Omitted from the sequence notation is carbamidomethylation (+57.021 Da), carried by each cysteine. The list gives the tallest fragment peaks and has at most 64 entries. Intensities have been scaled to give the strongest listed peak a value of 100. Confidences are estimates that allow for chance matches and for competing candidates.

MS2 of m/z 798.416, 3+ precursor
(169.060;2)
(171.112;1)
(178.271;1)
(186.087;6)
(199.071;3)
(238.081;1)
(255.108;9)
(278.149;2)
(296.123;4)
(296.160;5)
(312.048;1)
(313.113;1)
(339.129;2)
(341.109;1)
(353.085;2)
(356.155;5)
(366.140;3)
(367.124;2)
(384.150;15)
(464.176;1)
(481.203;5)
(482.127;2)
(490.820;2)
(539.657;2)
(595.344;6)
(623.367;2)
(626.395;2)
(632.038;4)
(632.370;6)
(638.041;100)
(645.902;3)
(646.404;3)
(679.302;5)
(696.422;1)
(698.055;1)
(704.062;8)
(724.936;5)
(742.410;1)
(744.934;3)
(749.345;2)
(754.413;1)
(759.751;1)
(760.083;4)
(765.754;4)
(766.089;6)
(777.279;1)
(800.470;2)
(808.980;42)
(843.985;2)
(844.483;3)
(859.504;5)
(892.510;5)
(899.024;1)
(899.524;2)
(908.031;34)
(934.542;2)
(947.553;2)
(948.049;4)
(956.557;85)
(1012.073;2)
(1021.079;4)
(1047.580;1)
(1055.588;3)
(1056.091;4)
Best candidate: not identified
Measured neutral mass: 2392.226 Da

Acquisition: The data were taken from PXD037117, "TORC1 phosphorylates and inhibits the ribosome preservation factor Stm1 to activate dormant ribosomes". Species in the dataset: Saccharomyces cerevisiae and Homo sapiens. These spectra were measured on Orbitrap Fusion Lumos.